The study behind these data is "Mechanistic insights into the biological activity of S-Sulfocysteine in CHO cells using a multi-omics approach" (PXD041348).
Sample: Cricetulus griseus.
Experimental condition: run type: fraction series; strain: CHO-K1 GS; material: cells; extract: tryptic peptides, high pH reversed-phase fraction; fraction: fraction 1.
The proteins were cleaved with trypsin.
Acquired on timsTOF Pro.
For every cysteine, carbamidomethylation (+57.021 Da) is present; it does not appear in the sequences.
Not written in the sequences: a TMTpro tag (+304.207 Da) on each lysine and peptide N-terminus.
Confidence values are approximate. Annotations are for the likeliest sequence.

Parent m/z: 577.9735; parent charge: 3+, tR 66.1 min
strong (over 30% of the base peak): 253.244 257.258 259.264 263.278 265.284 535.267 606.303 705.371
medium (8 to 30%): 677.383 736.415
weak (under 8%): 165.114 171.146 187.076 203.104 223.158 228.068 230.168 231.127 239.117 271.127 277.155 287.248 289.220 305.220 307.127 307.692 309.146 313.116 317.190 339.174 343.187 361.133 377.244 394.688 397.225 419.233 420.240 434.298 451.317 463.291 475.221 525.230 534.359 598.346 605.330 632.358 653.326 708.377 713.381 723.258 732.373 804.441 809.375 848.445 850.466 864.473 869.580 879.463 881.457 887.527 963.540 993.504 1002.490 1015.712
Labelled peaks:
y1 +K	451.317
y3 +DM[Oxidation]	713.381
b1 +D	420.240
b2 +D	535.267
b3 +A	606.303
b4 +V	705.371
b5 +V	804.441
y2-CH4SO	534.359
y4-CH4SO	736.415
y5-CH4SO	864.473
y6-CH4SO	963.540
Top candidate: DDAVVQSDM[Oxidation]K (high)
Formula: C60[13C]14H124N14[15N]4O26S; Calculated mass: 1730.9006 Da; Mass error: -1.1 ppm; Share of listed intensity explained: 22%; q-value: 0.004; Measured neutral mass: 1730.899 Da